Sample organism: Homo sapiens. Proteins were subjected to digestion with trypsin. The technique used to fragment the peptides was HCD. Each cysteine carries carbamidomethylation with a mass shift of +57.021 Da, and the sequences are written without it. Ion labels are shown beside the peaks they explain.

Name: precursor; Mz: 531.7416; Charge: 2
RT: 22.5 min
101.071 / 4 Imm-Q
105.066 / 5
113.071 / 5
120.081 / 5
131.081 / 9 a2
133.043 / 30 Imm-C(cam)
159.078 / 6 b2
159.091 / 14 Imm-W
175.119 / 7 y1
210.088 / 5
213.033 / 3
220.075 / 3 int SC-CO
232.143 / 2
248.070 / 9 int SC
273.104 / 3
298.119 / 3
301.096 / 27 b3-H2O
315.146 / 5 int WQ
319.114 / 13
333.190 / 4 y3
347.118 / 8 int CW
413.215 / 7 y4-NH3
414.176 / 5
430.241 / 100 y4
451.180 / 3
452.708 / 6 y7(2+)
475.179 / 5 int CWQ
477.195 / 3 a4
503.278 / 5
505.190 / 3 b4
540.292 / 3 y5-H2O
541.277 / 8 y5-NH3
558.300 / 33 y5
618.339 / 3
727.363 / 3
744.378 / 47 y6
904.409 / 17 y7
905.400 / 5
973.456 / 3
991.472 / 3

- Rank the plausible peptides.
  ASCWQPGTR - 0.99